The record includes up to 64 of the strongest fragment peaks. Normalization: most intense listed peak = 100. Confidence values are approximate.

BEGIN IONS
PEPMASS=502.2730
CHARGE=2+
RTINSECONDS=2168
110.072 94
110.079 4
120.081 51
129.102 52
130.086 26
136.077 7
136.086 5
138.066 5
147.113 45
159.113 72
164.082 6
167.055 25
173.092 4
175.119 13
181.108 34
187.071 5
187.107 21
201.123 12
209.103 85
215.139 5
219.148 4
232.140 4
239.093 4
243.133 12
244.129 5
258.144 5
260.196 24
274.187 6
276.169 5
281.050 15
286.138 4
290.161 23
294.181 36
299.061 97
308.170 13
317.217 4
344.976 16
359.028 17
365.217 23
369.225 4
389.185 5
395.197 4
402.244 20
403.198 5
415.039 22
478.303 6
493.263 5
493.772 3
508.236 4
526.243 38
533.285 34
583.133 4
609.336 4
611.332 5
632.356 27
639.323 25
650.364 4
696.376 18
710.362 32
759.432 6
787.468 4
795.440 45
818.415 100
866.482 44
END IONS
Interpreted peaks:
110.072  Imm-H
120.081  Imm-F
129.102  y1-H2O
130.086  y1-NH3
147.113  y1
159.113  internal VS-CO
181.108  a2
187.107  internal VS
209.103  b2
258.144  internal AVS
276.169  y2-H2O
290.161  b3-H2O
294.181  y2
308.170  b3
365.217  y3
389.185  internal AVSM
395.197  b4
403.198  internal SMIA
478.303  y4
493.263  p-H2O^2
508.236  b5-H2O
526.243  b5
609.336  y5
611.332  a6
639.323  b6
696.376  y6
710.362  b7
795.440  y7
866.482  y8
Sequence: HAVSMIAFK
Estimated probability: 0.99
Modifications: none; Calculated mass: 1002.5321 Da; Precursor error: -0.6 ppm; Matched intensity: 61%; Backbone bonds with an ion: 8 of 8; Protein match: Poly(rC)-binding protein 4 (PCBP4, P57723); Residues: 74-82; Protein's organism: Homo sapiens; Neutral mass: 1002.531 Da

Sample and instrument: The sample is from Homo sapiens. Fragmentation was carried out by HCD.